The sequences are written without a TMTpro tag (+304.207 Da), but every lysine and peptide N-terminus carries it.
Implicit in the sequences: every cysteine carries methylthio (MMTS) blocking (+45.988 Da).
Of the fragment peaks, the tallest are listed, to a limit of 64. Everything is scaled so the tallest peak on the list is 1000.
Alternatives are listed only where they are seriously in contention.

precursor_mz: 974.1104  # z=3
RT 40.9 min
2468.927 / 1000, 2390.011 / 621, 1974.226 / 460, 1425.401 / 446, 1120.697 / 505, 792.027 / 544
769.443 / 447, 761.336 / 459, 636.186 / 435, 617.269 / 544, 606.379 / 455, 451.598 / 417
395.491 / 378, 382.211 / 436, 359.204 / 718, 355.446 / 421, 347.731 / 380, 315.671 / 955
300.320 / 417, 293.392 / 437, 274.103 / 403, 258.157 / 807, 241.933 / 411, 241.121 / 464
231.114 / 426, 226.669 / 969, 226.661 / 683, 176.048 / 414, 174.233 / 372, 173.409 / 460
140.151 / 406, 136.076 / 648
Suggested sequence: STLYEDGTLDDGEYNPTDDRPSR - 90%
Calculated mass: 2919.3331 Da
Precursor error: -8.1 ppm
Explained intensity: 29%
Cleavages seen: 6 of 22
Protein: DNA-directed RNA polymerases I, II, and III subunit RPABC3 (POLR2H, P52434)
Organism: Homo sapiens
Precursor neutral mass: 2919.309 Da
Termini: one end was not made by the enzyme
Residues the ladder does not order: S1-L3, E5-D10, D11-D18, P21-R23
Assignments:
y_5^2+	315.67
y_4^2+	258.16
y_3	359.20
imm. Y	136.08
y_13^2+	761.34
b_3	606.38
b_4	769.44
internal DGT	274.10

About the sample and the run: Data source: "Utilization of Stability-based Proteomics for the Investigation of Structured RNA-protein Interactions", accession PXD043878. The sample originates from Homo sapiens. Recorded for this sample: strain: LNCaP; material: nuclear lysate. Enzymatic digestion was performed using trypsin. Instrument used: Orbitrap Exploris 480. Fragmentation used: HCD.